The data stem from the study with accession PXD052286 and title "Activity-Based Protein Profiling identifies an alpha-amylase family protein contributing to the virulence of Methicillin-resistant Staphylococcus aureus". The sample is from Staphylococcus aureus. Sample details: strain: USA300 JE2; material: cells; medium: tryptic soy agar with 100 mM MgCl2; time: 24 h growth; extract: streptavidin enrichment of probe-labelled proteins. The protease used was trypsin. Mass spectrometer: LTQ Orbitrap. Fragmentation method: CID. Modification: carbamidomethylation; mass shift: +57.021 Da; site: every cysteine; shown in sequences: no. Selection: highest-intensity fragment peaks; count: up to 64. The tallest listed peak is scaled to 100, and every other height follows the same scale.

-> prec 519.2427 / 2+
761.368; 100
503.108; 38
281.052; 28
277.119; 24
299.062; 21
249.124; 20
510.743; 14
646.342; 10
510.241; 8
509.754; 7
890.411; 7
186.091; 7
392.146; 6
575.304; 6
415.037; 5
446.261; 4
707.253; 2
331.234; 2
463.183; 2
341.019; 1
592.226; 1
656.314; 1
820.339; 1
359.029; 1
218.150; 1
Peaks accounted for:
- 218.150: y2
- 249.124: a2
- 277.119: b2
- 331.234: y3
- 392.146: b3
- 446.261: y4
- 463.183: b4
- 510.241: precursor-H2O²⁺
- 575.304: y5
- 592.226: b5
- 646.342: y6
- 707.253: b6
- 761.368: y7
- 820.339: b7
- 890.411: y8
Possible identities:
* FEDAEDIAK: 99%
PTMs: none; Calculated monoisotopic mass: 1036.4713 Da; Bonds covered: 7 of 8; Neutral mass: 1036.471 Da